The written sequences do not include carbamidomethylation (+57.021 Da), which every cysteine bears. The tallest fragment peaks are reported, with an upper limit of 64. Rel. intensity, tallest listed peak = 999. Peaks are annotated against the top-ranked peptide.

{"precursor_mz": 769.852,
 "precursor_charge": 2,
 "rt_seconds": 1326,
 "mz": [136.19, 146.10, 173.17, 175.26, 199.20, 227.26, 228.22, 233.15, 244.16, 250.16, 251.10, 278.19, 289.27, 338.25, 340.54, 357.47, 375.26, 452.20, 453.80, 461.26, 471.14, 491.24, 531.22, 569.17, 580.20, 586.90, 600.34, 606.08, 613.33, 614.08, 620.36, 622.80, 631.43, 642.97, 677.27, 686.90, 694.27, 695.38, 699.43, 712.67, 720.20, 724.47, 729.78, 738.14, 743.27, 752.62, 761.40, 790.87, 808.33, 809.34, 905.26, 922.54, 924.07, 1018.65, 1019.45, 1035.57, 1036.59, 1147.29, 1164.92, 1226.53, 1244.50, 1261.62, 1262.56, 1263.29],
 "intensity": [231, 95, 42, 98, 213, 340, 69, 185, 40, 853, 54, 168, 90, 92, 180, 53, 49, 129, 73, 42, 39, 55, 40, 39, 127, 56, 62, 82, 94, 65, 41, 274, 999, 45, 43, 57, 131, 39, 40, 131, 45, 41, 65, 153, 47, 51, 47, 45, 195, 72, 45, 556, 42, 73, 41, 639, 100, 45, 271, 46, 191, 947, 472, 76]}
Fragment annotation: y1 +R = 175.26, y2 +N = 289.27, y3 +Y = 452.20, y4 +Q = 580.20, y5 +N = 694.27, y6 +N = 808.33, y7 +N = 922.54, y8 +L = 1035.57, y10 +PE = 1261.62, y10^2+ = 631.43, b2 +NY = 278.19, b3 +P = 375.26, y5-17 = 677.27, y8-17 = 1018.65, y10-17 = 1244.50, b5-17 = 600.34, a2 = 250.16, imm. Y = 136.19, y5 M+1 = 695.38, y6 M+1 = 809.34, y8-17 M+1 = 1019.45, y8 M+1 = 1036.59, y10 M+1 = 1262.56
Best match: NYPELNNNQYNR (almost certain)
Mods: none | Chemical formula: C65H95N21O23 | Theoretical neutral mass: 1537.6910 Da | Intensity explained: 64% | Cleavages seen: 10 of 11 | Organism: Homo sapiens | Measured neutral mass: 1537.689 Da

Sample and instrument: Species listed for the study: Homo sapiens and Human coronavirus OC43. The study maps the subcellular location of human proteins by immuno-capture of organelles and subcellular structures from HEK293 cells carrying CRISPR-introduced endogenous tags, followed by mass spectrometry. It also profiles how protein localization changes after infection with coronavirus OC43. A centrifugation-based nuclear/organelle/cytosol fractionation complements the immunoprecipitations. The sample: strain: HEK293; material: cells. Digestion of the proteins employed trypsin. Peptides were fragmented with HCD and the spectra were recorded on Orbitrap Fusion Lumos. The fragment scans are low resolution (about ±0.5 m/z).